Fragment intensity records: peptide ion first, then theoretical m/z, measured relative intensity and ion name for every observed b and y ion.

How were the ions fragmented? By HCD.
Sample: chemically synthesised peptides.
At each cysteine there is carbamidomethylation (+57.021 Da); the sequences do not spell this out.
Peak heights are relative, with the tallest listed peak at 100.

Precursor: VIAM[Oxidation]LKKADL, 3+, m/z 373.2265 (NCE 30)
905.51  7 (y(8))
834.48  8 (y(7))
687.44  25 (y(6))
574.36  22 (y(5))
544.32  5 (b(5))
509.80  33 (y(9)++)
453.26  100 (y(8)++)
446.26  17 (y(4))
417.74  27 (y(7)++)
344.22  3 (y(6)++)
284.20  6 (b(3))
247.13  8 (y(2))
213.16  6 (b(2))
132.10  14 (y(1))

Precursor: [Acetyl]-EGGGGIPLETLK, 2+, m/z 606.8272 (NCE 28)
1041.59  10 (y(11))
984.57  3 (y(10))
927.55  7 (y(9))
870.53  7 (y(8))
813.51  4 (y(7))
700.42  100 (y(6))
513.23  5 (b(6))
490.29  2 (y(4))
400.15  42 (b(5))
361.24  5 (y(3))
350.72  4 (y(6)++)
343.12  12 (b(4))
286.10  5 (b(3))
260.20  2 (y(2))
147.11  5 (y(1))

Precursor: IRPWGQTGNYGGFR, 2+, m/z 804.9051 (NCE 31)
1339.62  100 (y(12))
1056.49  40 (y(10))
670.31  60 (y(12)++)
270.19  60 (b(2))
175.12  40 (y(1))

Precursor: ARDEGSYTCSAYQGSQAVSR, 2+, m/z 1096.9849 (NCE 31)
1965.82  30 (y(18))
1721.75  61 (y(16))
1489.60  31 (b(13))
1414.64  69 (y(13))
1361.54  40 (b(12))
1313.59  47 (y(12))
1198.48  28 (b(11))
1153.56  47 (y(11))
1066.53  45 (y(10))
995.49  57 (y(9))
916.88  53 (b(17)++)
880.38  47 (b(8))
704.37  64 (y(7))
472.22  93 (b(4))
432.26  47 (y(4))
361.22  26 (y(3))
343.17  100 (b(3))
262.15  42 (y(2))
228.15  42 (b(2))
175.12  80 (y(1))